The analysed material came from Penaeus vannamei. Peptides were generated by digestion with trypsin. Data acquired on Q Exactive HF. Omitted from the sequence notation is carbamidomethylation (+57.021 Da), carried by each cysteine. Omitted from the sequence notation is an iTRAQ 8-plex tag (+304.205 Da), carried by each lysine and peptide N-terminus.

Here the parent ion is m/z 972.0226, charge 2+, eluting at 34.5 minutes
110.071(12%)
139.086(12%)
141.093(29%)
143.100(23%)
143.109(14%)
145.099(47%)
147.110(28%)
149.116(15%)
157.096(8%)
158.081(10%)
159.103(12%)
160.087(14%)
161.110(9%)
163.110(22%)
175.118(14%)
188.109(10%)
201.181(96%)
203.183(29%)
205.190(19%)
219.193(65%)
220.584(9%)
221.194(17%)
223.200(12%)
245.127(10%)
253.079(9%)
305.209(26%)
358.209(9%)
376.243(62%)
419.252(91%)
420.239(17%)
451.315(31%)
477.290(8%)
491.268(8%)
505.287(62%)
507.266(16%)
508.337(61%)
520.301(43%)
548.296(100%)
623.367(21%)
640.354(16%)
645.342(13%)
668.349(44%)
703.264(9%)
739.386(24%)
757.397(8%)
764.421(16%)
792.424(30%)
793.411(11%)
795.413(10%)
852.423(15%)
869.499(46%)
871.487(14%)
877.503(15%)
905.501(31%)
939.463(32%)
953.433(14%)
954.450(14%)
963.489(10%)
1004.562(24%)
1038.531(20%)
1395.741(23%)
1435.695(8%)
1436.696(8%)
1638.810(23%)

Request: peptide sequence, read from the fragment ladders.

Precursor m/z 972.0226, charge 2+, neutral mass 1942.031 Da.

y ladder as read from the C-terminus, with water plus a proton (19.018) as the base:
y1 451.315: +432.297 = K(+304.21)
y2 508.337: +57.022 = G
y3 623.367: +115.030 = D
y5 795.413: +172.046 = a gap that fits D + G (order open)
y6 852.423: +57.010 = G
y7 939.463: +87.040 = S
y8 1038.531: +99.068 = V
y(n) 1395.741: +357.210 = an unread stretch
Difference between MH+ and the last y ion: 547.30 = a gap that fits D + Q, or E + N, or G + W, after taking off the terminal +304.21 (order open)

The b ladder begins at 1.007 (a proton) and is read from the N-terminus:
b1 419.252: +418.245 = N with the terminal +304.21
b2 548.296: +129.044 = E
b3 645.342: +97.046 = P
b4 792.424: +147.082 = F
b5 905.501: +113.077 = L/I
b6 1004.562: +99.061 = V
b(n) 1435.695: +431.133 = an unread stretch
From: last b ion; to: whole peptide (MH+ - H2O); difference: 489.33 = a gap that fits G + K(+304.21) (order open)

Sequence with mass gaps: NEPFLVSG[172.046 Da]DGK. L = Leu or Ile.

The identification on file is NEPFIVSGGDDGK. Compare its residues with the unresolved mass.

172.046 = GD (calculated 172.048)
Calculated mass 1942.026 Da; observed 1942.031 Da.

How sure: near certain
Peak labels: 305.209 intact tag, 358.209 int(PFI), 419.252 b1, 451.315 y1, 508.337 y2, 520.301 a2, 548.296 b2, 623.367 y3, 645.342 b3, 764.421 a4, 792.424 b4, 795.413 y5, 852.423 y6, 877.503 a5, 905.501 b5, 939.463 y7, 963.489 prec-NH3++, 1004.562 b6, 1038.531 y8, 1395.741 y11, 1435.695 b11, 1436.696 b11 iso1